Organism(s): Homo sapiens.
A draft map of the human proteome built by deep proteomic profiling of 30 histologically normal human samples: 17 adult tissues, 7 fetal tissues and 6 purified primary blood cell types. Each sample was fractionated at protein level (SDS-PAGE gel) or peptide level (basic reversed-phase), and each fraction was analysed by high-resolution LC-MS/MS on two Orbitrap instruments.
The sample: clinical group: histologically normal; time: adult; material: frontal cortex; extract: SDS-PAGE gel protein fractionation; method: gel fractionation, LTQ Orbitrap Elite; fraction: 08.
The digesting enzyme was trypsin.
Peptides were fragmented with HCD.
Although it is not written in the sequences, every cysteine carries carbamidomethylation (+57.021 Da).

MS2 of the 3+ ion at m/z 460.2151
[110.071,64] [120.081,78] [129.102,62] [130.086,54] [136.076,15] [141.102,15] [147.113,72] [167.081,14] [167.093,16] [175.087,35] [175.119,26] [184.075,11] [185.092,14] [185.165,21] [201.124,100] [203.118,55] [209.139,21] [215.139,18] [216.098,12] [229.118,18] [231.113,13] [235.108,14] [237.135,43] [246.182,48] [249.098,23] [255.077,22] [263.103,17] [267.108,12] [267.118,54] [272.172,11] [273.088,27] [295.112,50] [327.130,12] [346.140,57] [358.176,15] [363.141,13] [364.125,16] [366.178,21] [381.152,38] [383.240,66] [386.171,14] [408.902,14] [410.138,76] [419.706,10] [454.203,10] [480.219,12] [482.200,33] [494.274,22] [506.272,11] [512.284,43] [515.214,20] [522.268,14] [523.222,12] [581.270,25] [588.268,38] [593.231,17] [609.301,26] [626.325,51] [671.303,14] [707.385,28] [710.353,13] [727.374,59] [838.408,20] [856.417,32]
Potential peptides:
1. M[Oxidation]FDLETNEHVK - 99%
Modifications: oxidation on M1
Formula: C59H91N15O21S
Monoisotopic mass: 1377.6235 Da
Error: +0.0 ppm
Measured neutral mass: 1377.623 Da
Order taken from the database: M1-F2
Peak annotations:
  147.113 y1 +K
  246.182 y2 +V
  383.240 y3 +H
  512.284 y4 +E
  626.325 y5 +N
  727.374 y6 +T
  856.417 y7 +E
  295.112 b2 +M[Oxidation]F
  410.138 b3 +D
  523.222 b4 +L
  129.102 y1-H2O
  130.086 y1-NH3
  494.274 y4-H2O
  609.301 y5-NH3
  710.353 y6-NH3
  838.408 y7-H2O
  419.706 y7-H2O(2+)
  231.113 b2-CH4SO
  346.140 b3-CH4SO
  588.268 b5-CH4SO
  267.118 a2
  201.124 internal-DL-CO
  209.139 internal-HV-CO
  216.098 internal-TN
  229.118 internal-DL
  235.108 internal-FD-CO
  237.135 internal-HV
  249.098 internal-EH-H2O
  263.103 internal-FD
  267.108 internal-EH
  363.141 internal-NEH-H2O
  366.178 internal-EHV
  381.152 internal-NEH
  480.219 internal-NEHV
  482.200 internal-TNEH
  110.071 imm H
  120.081 imm F